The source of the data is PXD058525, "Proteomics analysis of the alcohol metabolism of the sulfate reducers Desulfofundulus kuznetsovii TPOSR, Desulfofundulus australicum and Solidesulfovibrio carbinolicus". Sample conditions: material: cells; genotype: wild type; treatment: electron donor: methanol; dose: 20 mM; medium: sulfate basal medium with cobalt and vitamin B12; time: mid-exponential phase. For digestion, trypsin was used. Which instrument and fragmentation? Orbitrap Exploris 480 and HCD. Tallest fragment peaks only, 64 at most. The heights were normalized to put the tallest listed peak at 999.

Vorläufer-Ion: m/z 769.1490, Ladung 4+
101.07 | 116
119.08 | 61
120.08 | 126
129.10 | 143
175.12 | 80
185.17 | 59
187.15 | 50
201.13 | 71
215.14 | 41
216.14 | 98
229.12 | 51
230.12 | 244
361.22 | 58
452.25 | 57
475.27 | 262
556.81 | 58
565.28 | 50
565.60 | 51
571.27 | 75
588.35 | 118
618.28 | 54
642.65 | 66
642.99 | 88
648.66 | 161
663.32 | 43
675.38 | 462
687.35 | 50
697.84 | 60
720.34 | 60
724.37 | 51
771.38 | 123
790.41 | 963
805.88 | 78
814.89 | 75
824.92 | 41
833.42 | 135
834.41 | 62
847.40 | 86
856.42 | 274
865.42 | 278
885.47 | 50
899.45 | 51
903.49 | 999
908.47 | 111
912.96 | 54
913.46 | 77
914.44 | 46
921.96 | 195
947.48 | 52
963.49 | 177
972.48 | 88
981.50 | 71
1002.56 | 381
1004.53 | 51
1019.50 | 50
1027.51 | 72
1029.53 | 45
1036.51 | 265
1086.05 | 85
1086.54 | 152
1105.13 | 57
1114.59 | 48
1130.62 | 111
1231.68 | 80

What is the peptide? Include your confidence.
SKEGNFGINGKDFFSTITQVIDSLNSVR
How sure: almost certain

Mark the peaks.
[(175.12, "y1"), (361.22, "y3"), (475.27, "y4"), (588.35, "y5"), (675.38, "y6"), (790.41, "y7"), (903.49, "y8"), (452.25, "y8++"), (1002.56, "y9"), (1130.62, "y10"), (1231.68, "y11"), (216.14, "b2"), (720.34, "b7"), (833.42, "b8"), (697.84, "b13++"), (771.38, "b14++"), (814.89, "b15++"), (865.42, "b16++"), (921.96, "b17++"), (972.48, "b18++"), (648.66, "b18+++"), (1036.51, "b19++"), (1086.05, "b20++"), (724.37, "b20+++"), (556.81, "y10-H2O++"), (805.88, "b15-H2O++"), (856.42, "b16-H2O++"), (912.96, "b17-H2O++"), (913.46, "b17-NH3++"), (963.49, "b18-H2O++"), (1027.51, "b19-H2O++"), (187.15, "TI-CO internal"), (201.13, "SL internal"), (215.14, "TI internal"), (229.12, "ID internal"), (230.12, "TQ internal"), (101.07, "Q immonium"), (120.08, "F immonium")]

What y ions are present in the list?
y1, y3, y4, y5, y6, y7, y8, y9, y10 and y11.

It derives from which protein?
Methyl-accepting chemotaxis protein (C3Y92_15745, A0A4P6HPI9, Solidesulfovibrio carbinolicus), residues 299 to 326.